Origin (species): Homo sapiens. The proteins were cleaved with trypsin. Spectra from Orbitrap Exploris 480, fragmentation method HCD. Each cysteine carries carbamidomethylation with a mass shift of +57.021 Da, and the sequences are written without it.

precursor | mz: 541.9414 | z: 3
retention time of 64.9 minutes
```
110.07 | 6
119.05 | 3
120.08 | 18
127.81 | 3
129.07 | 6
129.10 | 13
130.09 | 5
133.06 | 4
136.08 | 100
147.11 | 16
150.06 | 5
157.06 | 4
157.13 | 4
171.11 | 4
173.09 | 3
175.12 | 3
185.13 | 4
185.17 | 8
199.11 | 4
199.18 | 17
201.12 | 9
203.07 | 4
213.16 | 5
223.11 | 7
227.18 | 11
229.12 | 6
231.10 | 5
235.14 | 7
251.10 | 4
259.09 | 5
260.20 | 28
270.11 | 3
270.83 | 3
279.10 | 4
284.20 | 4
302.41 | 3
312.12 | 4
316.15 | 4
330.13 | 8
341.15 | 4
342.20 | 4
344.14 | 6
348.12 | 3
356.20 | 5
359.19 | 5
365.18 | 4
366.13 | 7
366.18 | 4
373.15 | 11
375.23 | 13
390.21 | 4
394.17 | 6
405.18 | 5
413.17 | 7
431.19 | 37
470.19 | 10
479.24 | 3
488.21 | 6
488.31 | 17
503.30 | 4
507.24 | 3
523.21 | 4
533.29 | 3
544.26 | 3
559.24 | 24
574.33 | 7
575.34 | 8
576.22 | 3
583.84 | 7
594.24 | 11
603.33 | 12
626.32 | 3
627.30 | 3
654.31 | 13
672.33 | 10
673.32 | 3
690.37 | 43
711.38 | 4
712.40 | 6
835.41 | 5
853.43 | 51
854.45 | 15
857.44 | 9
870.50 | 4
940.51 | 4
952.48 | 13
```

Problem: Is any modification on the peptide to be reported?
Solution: No modifications to list.

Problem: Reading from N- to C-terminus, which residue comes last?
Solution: Lysine [K].

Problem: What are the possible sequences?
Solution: AGTEEAIVYSDIDLK
Est. probability: 99%

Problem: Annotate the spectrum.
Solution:
| m/z | ion |
|---|---|
| 129.07 | b2 |
| 129.10 | y1-H2O |
| 130.09 | y1-NH3 |
| 136.08 | Imm-Y |
| 147.11 | y1 |
| 157.13 | int(AI-CO) |
| 185.13 | int(AI) |
| 185.17 | int(IV-CO) |
| 201.12 | int(DI-CO) |
| 203.07 | int(SD) |
| 213.16 | int(IV) |
| 223.11 | int(YS-CO) |
| 229.12 | int(DI) |
| 231.10 | int(TE) |
| 251.10 | int(YS) |
| 259.09 | int(EE) |
| 260.20 | y2 |
| 284.20 | int(AIV) |
| 312.12 | int(EEA-H2O) |
| 316.15 | int(SDI) |
| 330.13 | int(EEA) |
| 341.15 | b4-H2O |
| 342.20 | int(IDL) |
| 344.14 | int(DID) |
| 348.12 | int(YSD-H2O) |
| 366.13 | int(YSD) |
| 375.23 | y3 |
| 470.19 | b5-H2O |
| 488.31 | y4 |
| 533.29 | y9²⁺ |
| 559.24 | b6 |
| 603.33 | y5 |
| 654.31 | b7-H2O |
| 690.37 | y6 |
| 835.41 | y7-H2O |
| 853.43 | y7 |

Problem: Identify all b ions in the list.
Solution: b2 and b6.

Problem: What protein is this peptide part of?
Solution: Omega-amidase NIT2 (NIT2, Q9NQR4), residues 235 to 249.